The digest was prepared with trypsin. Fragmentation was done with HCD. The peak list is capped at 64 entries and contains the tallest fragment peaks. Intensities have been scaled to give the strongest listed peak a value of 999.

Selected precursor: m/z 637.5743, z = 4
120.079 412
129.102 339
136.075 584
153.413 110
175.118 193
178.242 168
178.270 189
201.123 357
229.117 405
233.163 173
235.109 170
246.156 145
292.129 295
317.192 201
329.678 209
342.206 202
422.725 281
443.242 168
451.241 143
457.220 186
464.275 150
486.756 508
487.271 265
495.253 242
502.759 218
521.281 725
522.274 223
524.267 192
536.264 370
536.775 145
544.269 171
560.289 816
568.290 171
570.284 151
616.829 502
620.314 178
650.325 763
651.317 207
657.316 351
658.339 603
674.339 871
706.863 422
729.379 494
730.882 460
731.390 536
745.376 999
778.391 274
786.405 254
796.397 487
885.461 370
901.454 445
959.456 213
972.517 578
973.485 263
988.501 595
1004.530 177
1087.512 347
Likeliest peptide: LKDNH(+15.99)ATYQLDLFSGVAHGFAAR (prob. 60%)
Neutral mass: 2546.268 Da
Fragment matches:
imm F	120.079
imm Y	136.075
y1+	175.118
LD-CO internal	201.123
LD internal	229.117
FS internal	235.109
y2+	246.156
YQ internal	292.129
y3+	317.192
y6++	329.678
y9++	443.242
y10++	486.756
y5+	521.281
b9++	544.269
y11++	560.289
y12++	616.829
y6+	658.339
y13++	674.339
y7+	729.379
y14++	730.882
y14++ isotope	731.390
b7-H2O+	778.391
y15-NH3++	786.405
b7+	796.397
y9+	885.461
b16-NH3++	901.454
b8+	959.456
y10+	972.517
b9+	1087.512